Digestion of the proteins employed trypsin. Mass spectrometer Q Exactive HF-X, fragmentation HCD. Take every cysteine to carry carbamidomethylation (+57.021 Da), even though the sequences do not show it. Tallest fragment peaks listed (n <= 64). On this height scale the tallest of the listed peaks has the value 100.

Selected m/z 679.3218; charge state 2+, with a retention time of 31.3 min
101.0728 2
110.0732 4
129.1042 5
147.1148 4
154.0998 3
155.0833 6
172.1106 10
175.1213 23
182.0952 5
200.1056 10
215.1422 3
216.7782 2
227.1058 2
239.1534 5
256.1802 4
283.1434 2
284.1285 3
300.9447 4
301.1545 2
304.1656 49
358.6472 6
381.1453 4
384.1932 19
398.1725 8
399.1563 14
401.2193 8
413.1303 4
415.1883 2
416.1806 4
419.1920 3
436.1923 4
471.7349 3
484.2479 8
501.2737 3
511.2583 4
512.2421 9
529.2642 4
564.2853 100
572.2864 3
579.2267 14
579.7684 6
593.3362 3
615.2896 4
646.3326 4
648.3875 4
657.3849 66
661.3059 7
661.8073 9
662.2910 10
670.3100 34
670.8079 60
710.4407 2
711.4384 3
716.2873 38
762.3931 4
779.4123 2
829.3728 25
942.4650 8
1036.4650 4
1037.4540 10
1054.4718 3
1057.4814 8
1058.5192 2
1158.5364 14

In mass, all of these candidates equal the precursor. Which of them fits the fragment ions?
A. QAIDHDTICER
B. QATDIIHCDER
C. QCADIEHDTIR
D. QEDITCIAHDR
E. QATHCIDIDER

B
Looking at matched b and y ions, we get 8 for A, 19 for B, 2 for C, 2 for D and 10 for E.

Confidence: firm, 99%
Annotation: a_1 at 101.07 | imm. H at 110.07 | a_2 at 172.11 | y_1 at 175.12 | b_2-H2O at 182.10 | b_2 at 200.11 | b_3-H2O at 283.14 | b_3-NH3 at 284.13 | b_3 at 301.15 | y_2 at 304.17 | y_5++ at 358.65 | b_4-H2O at 398.17 | b_4-NH3 at 399.16 | int. HCD at 413.13 | y_6++ at 415.19 | b_4 at 416.18 | y_3 at 419.19 | y_7++ at 471.73 | a_5 at 501.27 | b_5-H2O at 511.26 | b_5-NH3 at 512.24 | b_5 at 529.26 | y_4 at 579.23 | y_9++ at 579.77 | y_10++ at 615.29 | prec-H2O++ at 670.31 | prec-NH3++ at 670.81 | y_5 at 716.29 | b_7-NH3 at 762.39 | b_7 at 779.41 | y_6 at 829.37 | y_7 at 942.47 | b_9-H2O at 1036.47 | b_9-NH3 at 1037.45 | b_9 at 1054.47 | y_8 at 1057.48 | y_9 at 1158.54